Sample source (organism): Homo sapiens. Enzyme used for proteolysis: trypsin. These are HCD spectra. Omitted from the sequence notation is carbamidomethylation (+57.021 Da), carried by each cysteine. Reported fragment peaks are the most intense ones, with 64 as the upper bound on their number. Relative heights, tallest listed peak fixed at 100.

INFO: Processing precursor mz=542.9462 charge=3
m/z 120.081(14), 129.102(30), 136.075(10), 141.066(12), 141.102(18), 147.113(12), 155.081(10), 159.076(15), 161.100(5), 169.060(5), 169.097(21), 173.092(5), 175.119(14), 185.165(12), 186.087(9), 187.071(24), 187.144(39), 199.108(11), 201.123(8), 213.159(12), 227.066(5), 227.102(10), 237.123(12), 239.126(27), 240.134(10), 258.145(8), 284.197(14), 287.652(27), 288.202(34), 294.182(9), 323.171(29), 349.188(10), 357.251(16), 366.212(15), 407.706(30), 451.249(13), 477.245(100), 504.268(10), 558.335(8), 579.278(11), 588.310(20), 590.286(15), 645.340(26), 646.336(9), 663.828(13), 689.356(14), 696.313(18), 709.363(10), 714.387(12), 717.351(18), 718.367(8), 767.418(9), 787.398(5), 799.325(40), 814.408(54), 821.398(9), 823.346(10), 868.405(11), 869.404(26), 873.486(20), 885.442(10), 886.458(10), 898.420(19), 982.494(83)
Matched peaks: {"175.119": "y1", "288.202": "y2", "588.310": "y5", "717.351": "y6", "814.408": "y7", "407.706": "y7^2", "885.442": "y8", "982.494": "y9", "155.081": "b2", "349.188": "b4", "477.245": "b5", "645.340": "b7", "240.134": "internal-APA", "323.171": "internal-PPQ"}
Proposed sequence: PGPPQPAPAPEGQDLR
Confidence: 0.99
Mods: none
Monoisotopic mass: 1625.8162 Da
Error: +0.4 ppm
Matched intensity: 39%
From protein: Nuclear envelope pore membrane protein POM 121C (POM121C, A8CG34)
Protein positions: 131-146
Protein's organism: Homo sapiens
Observed mass: 1625.817 Da
Stretches of unproven order: P1-G2, P6-A7, G12-D14